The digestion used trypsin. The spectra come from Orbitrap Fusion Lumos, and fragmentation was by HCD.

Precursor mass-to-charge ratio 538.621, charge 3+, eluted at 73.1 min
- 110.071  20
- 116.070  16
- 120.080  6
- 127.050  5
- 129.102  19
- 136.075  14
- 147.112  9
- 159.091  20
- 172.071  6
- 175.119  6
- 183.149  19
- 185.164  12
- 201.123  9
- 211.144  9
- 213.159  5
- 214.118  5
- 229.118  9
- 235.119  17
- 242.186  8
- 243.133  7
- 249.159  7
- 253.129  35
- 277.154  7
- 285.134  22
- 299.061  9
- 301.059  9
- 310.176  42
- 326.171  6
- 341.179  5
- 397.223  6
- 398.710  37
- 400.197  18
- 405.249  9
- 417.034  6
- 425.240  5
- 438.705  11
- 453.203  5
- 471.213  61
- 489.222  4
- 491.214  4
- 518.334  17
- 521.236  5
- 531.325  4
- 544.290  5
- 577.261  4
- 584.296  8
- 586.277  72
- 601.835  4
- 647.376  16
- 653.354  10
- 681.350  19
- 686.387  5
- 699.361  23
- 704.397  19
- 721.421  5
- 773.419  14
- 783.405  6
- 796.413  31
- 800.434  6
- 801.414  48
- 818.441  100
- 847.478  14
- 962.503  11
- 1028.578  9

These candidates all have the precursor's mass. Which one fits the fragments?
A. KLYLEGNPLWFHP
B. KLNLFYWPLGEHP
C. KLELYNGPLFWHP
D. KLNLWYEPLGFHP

It is A, KLYLEGNPLWFHP. Looking at matched b and y ions, we get 14 for A, 3 for B, 10 for C and 8 for D.

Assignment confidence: almost certain, 99%
Peak identities:
116.070 → y1
253.129 → y2
400.197 → y3
586.277 → y4
699.361 → y5
796.413 → y6
398.710 → y6 2+
242.186 → b2
405.249 → b3
518.334 → b4
647.376 → b5
704.397 → b6
818.441 → b7
1028.578 → b9
235.119 → y2-H2O
686.387 → b6-H2O
800.434 → b7-H2O
801.414 → b7-NH3
172.071 → int GN
183.149 → int PL-CO
211.144 → int PL
243.133 → int LE
249.159 → int LY-CO
277.154 → int LY
285.134 → int FH
397.223 → int PLW
471.213 → int WFH
544.290 → int PLWF
584.296 → int LWFH
681.350 → int PLWFH
110.071 → immonium H
120.080 → immonium F
136.075 → immonium Y
159.091 → immonium W